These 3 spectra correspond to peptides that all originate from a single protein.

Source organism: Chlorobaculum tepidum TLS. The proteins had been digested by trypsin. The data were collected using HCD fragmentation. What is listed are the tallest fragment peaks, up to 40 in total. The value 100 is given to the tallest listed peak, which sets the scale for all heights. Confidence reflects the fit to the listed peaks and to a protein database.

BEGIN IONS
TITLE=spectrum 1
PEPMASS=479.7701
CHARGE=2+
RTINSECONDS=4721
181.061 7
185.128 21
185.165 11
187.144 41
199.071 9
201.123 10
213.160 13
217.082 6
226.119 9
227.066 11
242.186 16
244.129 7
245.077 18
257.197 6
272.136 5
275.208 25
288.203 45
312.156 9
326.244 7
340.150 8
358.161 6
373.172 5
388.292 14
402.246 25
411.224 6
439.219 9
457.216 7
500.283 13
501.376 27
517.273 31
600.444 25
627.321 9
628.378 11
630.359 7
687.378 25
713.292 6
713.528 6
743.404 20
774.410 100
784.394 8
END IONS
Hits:
1) ALSGIDINR, probability 99%
Identified fragments: 402.246 y3; 517.273 y4; 630.359 y5; 687.378 y6; 774.410 y7; 185.128 b2; 272.136 y2-NH3; 373.172 int. SGID
Probably co-isolated: EDIVLLKK (2+), giving 245.077 b2; 275.208 y2; 358.161 b3; 388.292 y3; 501.376 y4; 600.444 y5; 713.528 y6

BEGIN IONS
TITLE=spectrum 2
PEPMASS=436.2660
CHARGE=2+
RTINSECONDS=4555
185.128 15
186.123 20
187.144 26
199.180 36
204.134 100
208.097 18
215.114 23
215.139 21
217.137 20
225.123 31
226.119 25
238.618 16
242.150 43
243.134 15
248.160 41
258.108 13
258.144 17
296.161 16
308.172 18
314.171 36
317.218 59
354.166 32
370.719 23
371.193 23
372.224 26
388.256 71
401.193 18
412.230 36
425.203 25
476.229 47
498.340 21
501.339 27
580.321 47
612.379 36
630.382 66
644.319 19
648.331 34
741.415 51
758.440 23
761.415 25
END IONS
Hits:
1) LQEIALGK, probability 99%
Identified fragments: 204.134 y2; 317.218 y3; 388.256 y4; 501.339 y5; 630.382 y6; 758.440 y7; 242.150 b2; 371.193 b3; 186.123 y2-H2O; 741.415 y7-NH3; 370.719 y7-H2O(2+); 225.123 b2-NH3; 354.166 b3-NH3; 185.128 int. IA; 215.139 int. EI-CO; 243.134 int. EI; 258.108 int. QE; 296.161 int. EIA-H2O; 314.171 int. EIA

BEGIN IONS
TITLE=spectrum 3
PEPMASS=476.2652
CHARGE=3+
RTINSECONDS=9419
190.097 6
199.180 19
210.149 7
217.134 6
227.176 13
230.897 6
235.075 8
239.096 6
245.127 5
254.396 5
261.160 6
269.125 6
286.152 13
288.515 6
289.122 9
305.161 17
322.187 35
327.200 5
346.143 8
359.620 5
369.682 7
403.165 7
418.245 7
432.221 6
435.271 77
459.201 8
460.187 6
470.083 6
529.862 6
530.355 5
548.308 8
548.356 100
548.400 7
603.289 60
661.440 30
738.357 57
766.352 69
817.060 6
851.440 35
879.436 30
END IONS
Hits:
1) ERYPGYLLLFR, probability 99%
Identified fragments: 322.187 y2; 435.271 y3; 548.356 y4; 661.440 y5; 286.152 b2; 603.289 b5; 766.352 b6; 879.436 b7; 305.161 y2-NH3; 418.245 y3-NH3; 269.125 b2-NH3; 738.357 a6; 851.440 a7; 199.180 int. LL-CO; 227.176 int. LL; 261.160 int. LF

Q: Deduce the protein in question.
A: DNA mismatch repair protein MutS (mutS, Q8KCC0).

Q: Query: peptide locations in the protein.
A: ERYPGYLLLFR (24-34), ALSGIDINR (848-856), LQEIALGK (869-876).

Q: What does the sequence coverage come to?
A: In residues: 28 of 878, or 3%.